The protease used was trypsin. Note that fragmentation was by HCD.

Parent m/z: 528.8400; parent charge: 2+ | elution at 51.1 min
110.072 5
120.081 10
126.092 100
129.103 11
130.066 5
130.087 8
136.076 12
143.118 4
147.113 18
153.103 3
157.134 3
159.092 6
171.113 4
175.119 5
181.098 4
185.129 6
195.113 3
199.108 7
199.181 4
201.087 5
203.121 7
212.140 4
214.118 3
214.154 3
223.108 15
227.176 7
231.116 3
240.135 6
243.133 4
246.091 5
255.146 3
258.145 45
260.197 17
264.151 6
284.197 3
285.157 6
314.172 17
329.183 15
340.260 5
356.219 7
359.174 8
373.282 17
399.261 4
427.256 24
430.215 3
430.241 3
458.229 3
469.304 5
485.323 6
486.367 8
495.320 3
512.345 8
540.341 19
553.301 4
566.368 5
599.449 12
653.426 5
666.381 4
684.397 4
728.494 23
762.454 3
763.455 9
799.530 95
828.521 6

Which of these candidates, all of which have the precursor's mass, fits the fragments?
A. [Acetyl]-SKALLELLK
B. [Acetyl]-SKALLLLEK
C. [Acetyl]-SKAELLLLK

Candidate C.

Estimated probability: 0.98
Peak annotations:
ion	m/z
y7+	799.530
b2+	258.145
AELL internal	427.256
y6+	728.494
y1+	147.113
y2+	260.197
y3+	373.282
AEL internal	314.172
b3+	329.183
y5+	599.449
y1-H2O+	129.103
y1-NH3+	130.087
y4+	486.367
LL internal	227.176
ELL internal	356.219
b2-H2O+	240.135
LLL internal	340.260
ELLL internal	469.304
AE internal	201.087
b6+	684.397
b6-H2O+	666.381
EL internal	243.133
LL-CO internal	199.181
b5-H2O+	553.301
b4+	458.229